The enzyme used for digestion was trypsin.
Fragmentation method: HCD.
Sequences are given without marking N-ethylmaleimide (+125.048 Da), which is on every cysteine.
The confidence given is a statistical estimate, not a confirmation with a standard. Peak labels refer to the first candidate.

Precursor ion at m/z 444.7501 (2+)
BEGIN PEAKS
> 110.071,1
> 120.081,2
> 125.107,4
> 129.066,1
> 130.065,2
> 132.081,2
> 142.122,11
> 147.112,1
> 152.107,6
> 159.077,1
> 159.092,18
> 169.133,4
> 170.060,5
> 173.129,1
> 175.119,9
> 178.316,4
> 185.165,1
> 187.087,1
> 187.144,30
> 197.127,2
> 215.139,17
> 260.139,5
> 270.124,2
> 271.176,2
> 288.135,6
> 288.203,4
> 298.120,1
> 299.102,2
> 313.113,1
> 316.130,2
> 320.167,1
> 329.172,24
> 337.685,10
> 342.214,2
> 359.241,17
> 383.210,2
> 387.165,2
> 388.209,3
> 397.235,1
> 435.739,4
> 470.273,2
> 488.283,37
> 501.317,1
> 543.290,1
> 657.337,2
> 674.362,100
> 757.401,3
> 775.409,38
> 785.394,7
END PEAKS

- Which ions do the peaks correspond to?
  674.362: y5
775.409: y6
488.283: y4
187.144: a2
329.172: y5-NH3^2
159.092: Imm-W
359.241: y3
215.139: b2
337.685: y5^2
175.119: y1
288.135: int. TW
260.139: int. TW-CO
288.203: y2
388.209: y6^2
757.401: y6-H2O
470.273: y4-H2O
316.130: int. WE
383.210: b3-H2O
657.337: y5-NH3
270.124: int. TW-H2O
271.176: y2-NH3
387.165: int. WEA
342.214: y3-NH3
197.127: b2-H2O
298.120: int. WE-H2O

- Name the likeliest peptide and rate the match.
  {"LTWEALR": 0.99}